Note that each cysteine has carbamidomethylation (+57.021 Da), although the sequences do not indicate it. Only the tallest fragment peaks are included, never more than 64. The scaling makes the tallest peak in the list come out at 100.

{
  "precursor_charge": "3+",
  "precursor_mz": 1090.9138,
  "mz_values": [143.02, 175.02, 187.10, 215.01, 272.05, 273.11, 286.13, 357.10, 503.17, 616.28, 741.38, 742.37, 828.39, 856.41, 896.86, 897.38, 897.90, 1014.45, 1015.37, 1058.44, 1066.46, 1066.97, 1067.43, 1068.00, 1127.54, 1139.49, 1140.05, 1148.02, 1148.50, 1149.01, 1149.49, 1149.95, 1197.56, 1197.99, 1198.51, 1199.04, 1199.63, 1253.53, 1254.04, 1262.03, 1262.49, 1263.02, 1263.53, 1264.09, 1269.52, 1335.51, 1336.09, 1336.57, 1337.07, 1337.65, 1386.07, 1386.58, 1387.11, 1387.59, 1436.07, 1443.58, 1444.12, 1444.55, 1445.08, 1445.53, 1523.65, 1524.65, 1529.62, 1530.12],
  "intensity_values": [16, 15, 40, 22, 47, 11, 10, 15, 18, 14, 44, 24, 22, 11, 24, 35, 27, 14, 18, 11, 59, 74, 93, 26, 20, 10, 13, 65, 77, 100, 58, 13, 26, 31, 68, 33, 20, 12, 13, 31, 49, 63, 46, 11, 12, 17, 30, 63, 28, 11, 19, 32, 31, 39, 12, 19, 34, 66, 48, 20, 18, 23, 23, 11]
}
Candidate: TLGIDTFEVYPLELRPNPTEEDVQIIIR
Match confidence: confident, 99%
Mods: none | Molecular formula: C148H236N36O47 | Calculated monoisotopic mass: 3269.7184 Da | Precursor error: +0.4 ppm | Cleavages seen: 15 of 27 | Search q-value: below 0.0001 | Protein: Phycobilisome linker polypeptide (Tery_0999, Q117E7) | Position in protein: 23-50 | Species: Trichodesmium erythraeum | Measured neutral mass: 3269.720 Da | Order not shown by the fragments: T1-L2, P11-E13, L14-R15, P16-E21, V23-I25
Fragment assignments:
1148.50  y(19)++
1066.97  y(18)++
1262.49  y(21)++
272.05  b(3)
741.38  y(6)
187.10  a(2)
897.38  y(15)++
1444.12  y(24)++
1386.58  y(23)++
1197.99  y(20)++
1336.09  y(22)++
742.37  y(6) isotope
215.01  b(2)
1523.65  y(13)
175.02  y(1)
1436.07  b(25)++
856.41  y(7)
1139.49  b(10)

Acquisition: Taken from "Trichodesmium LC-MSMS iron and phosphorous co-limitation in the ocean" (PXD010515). Derived from Trichodesmium erythraeum IMS101. The sample: strain: IMS101. Proteins were digested with trypsin. Measured on Orbitrap Fusion. The fragment scans are low resolution (about ±0.5 m/z).